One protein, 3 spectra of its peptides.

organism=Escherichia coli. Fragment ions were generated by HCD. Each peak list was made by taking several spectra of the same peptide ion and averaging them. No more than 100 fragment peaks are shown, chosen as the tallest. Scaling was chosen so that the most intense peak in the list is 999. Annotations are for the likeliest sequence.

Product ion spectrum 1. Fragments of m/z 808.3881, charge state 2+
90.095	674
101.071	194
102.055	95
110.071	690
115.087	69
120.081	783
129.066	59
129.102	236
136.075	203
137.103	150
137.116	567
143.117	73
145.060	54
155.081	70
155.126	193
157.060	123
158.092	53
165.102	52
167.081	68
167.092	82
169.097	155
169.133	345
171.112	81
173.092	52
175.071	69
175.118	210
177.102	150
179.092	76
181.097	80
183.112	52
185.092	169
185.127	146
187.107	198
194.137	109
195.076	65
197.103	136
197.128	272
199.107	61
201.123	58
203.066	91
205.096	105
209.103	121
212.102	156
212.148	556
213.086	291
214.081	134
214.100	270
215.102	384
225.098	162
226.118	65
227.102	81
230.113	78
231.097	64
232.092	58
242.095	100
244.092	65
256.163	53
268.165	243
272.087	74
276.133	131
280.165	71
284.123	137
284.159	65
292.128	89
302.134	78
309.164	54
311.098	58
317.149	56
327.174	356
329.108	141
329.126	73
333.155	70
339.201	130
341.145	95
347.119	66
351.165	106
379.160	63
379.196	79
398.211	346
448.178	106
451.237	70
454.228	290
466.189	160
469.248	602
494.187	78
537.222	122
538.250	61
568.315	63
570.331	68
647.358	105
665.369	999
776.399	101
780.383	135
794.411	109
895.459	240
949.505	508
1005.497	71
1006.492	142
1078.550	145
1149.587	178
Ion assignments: 101.071 imm(Q), 102.055 imm(E), 120.081 imm(F), 137.116 y1-H2O, 155.126 y1, 187.107 a2, 194.137 y2-H2O, 212.148 y2, 214.081 int SSG-H2O, 215.102 b2, 232.092 int SSG, 244.092 int ADG, 268.165 int PVA, 284.123 b3-H2O, 292.128 int SGF, 302.134 b3, 309.164 y3-H2O, 327.174 y3, 333.155 int GFQ, 339.201 int PVAA, 347.119 int DSSG, 379.160 int SSGF, 398.211 y4, 451.237 y5-H2O, 454.228 int PVAAD, 469.248 y5, 568.315 y6, 647.358 y7-H2O, 665.369 y7, 776.399 y8-H2O, 794.411 y8, 895.459 y9, 1005.497 y10-H2O, 1006.492 y10-NH3
Proposed peptide: VDSSGFQTEPVAADGK[+8.0142]
Reliability: 0.99

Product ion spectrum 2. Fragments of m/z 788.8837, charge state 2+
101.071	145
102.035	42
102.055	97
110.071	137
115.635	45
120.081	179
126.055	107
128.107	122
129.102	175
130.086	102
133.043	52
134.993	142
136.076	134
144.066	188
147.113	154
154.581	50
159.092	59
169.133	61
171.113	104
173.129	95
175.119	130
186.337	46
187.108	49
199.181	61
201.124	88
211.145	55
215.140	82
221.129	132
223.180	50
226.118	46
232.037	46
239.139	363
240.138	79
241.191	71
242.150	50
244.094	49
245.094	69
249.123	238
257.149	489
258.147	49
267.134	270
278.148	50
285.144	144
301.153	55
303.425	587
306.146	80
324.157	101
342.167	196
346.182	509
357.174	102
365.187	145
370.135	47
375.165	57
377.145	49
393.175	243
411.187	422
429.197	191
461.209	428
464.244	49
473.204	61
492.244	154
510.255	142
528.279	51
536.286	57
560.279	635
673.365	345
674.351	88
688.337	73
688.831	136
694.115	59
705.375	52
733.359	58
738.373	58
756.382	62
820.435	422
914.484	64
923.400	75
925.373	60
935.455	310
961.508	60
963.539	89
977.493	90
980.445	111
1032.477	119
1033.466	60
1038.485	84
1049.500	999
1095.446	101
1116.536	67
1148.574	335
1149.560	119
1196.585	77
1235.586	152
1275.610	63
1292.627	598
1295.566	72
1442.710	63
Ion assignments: 102.055 imm(E), 120.081 imm(F), 144.066 a1, 171.113 int LG, 175.119 y1, 187.108 int SV, 240.138 int LGS-H2O, 257.149 a2, 258.147 int LGS, 267.134 b2-H2O, 285.144 b2, 301.153 int SVN, 324.157 b3-H2O, 342.167 b3, 346.182 y3, 377.145 int NDF, 411.187 b4-H2O, 429.197 b4, 461.209 y4, 510.255 b5-H2O, 560.279 y5, 673.365 y6, 820.435 y7, 935.455 y8, 1032.477 y9-NH3, 1033.466 y9-NH3 M+1, 1049.500 y9, 1116.536 b10, 1148.574 y10, 1149.560 y10 M+1, 1235.586 y11, 1275.610 y12-NH3, 1292.627 y12
Proposed peptide: [+42.0106]-ELGSVNDFIVDGNR
Reliability: 0.99

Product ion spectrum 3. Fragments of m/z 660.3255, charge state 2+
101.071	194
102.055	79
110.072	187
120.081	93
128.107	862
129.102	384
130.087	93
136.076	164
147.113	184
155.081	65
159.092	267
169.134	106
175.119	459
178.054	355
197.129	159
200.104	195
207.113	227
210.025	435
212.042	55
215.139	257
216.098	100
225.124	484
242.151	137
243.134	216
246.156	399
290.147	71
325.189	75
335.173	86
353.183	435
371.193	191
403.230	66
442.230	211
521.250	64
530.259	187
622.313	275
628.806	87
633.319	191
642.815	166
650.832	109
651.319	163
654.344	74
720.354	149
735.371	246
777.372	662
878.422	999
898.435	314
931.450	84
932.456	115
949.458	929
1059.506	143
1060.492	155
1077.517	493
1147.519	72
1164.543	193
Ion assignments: 101.071 imm(Q), 102.055 imm(E), 128.107 a1, 175.119 y1, 200.104 int QA, 215.139 a2, 216.098 int SQ, 225.124 b2-H2O, 243.134 b2, 290.147 y2, 353.183 b3-H2O, 371.193 b3, 403.230 y3, 442.230 b4, 530.259 y10-H2O^2+, 633.319 y5, 651.319 precursor-H2O^2+, 720.354 y6, 777.372 y7, 878.422 y8, 931.450 y9-H2O, 949.458 y9, 1059.506 y10-H2O, 1060.492 y10-NH3, 1077.517 y10, 1147.519 y11-NH3, 1164.543 y11
Proposed peptide: [+42.0106]-ISQATGSTEIDR
Reliability: 0.99

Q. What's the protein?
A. Outer membrane protein assembly factor BamB (bamB, P77774).

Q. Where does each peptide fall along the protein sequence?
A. ISQATGSTEIDR (232-243), ELGSVNDFIVDGNR (282-295), VDSSGFQTEPVAADGK (362-377).

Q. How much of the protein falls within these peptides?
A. They cover 11% of the protein, 42 of its 392 residues.